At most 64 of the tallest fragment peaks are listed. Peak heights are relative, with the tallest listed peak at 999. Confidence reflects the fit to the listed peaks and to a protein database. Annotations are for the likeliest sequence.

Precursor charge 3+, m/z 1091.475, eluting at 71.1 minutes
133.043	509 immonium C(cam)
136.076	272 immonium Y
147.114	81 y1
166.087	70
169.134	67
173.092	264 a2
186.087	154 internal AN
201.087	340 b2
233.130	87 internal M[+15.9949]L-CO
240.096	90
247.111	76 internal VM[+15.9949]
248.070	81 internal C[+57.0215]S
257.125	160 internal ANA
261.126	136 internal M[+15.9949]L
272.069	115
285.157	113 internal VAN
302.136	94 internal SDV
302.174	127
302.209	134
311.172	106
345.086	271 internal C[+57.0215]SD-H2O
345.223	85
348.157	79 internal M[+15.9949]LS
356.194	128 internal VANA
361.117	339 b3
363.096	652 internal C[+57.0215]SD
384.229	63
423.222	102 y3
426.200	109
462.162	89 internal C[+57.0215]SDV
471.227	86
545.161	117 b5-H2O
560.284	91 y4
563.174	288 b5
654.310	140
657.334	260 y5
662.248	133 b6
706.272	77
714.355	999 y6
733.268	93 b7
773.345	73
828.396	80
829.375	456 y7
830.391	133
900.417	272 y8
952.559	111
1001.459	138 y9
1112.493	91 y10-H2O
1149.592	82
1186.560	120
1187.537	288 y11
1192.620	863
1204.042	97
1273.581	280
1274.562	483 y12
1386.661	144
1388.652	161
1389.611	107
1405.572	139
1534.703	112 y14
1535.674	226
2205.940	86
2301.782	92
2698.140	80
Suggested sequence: AEC[+57.0215]SDVANAVYDGTDAVM[+15.9949]LSGETAN[+0.9840]GPHFEK
P(correct): 0.98
Other candidates: n/a
Mods: carbamidomethylation on C3, oxidation on M18 and deamidation on N25 | Share of listed intensity explained: 65% | Backbone bonds with an ion: 16 of 30 | Protein: Pyruvate kinase (PK4, Q2TSW7) | Residues: 329-359 | Species: Phaeodactylum tricornutum | Precursor neutral mass: 3271.403 Da | Stretches of unproven order: A1-E2, S4-D5, N8-V17, M18-L19, G21-E22, F29-E30

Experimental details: The origin of the sample is Phaeodactylum tricornutum. The study provides a reference proteome of the model diatom Phaeodactylum tricornutum under nitrogen shortage. Cells were grown for 7 days in triplicate flasks in nitrogen-rich (10N10P) or nitrate-free (00N10P) artificial seawater medium, and proteomes were compared by label-free quantitative proteomics. Sample details: strain: Pt1 CCMP2561; material: cells; time: 7 days. The proteins were cleaved with trypsin. Run on Q Exactive HF, fragmented with HCD.